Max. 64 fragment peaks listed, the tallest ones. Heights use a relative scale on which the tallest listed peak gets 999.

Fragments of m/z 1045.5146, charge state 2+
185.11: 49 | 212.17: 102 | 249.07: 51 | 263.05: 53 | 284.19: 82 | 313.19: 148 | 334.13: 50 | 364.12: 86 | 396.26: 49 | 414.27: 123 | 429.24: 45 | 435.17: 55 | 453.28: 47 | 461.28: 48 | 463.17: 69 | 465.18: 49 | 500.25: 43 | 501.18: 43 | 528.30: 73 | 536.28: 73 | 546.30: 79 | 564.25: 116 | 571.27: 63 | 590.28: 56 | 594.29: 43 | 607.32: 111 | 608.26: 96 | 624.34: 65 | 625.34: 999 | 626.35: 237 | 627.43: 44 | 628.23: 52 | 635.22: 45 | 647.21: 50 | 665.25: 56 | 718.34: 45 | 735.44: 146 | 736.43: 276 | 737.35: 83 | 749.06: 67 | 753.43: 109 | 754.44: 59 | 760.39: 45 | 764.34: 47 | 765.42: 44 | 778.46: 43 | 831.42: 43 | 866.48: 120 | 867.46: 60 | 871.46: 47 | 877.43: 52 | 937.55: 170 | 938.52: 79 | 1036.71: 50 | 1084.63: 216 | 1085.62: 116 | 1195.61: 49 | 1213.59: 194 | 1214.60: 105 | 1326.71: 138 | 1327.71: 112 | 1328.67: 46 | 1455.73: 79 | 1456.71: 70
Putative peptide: VTTM[+15.9949]DAELEFAIQPNTTGK[+8.0142]
Reliability: very high, 99%
Alternative assignments: none found
Mods: oxidation on M4 and a heavy SILAC label on K19
Elemental formula: C83[13C]6H144N20[15N]2O33S
Calculated monoisotopic mass: 2089.0129 Da
Mass error: +0.8 ppm
Bond coverage: 13 of 18
Observed mass: 2089.015 Da
Marked peaks:
  212.17 y2
  284.19 b3-H2O
  313.19 y3
  396.26 y4-H2O
  414.27 y4
  528.30 y5
  536.28 a5
  546.30 b5-H2O
  564.25 b5
  625.34 y6
  626.35 y6 M+1
  635.22 b6
  735.44 y7-H2O
  736.43 y7-NH3 or a7
  753.43 y7
  754.44 y7 M+1
  764.34 b7
  866.48 y8
  867.46 y8 M+1
  877.43 b8
  937.55 y9
  938.52 y9 M+1
  1036.71 prec-H2O++
  1084.63 y10
  1085.62 y10 M+1
  1195.61 y11-H2O
  1213.59 y11
  1214.60 y11 M+1
  1326.71 y12
  1327.71 y12 M+1
  1455.73 y13
  1456.71 y13 M+1

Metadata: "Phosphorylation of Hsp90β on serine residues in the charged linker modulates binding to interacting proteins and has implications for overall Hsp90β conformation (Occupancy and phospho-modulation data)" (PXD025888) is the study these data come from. Species of origin: Homo sapiens. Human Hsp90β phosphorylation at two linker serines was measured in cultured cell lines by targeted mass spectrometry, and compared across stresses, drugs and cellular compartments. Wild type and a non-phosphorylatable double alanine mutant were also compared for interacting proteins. The data come from Orbitrap Fusion. The fragment scans are low resolution (about ±0.5 m/z).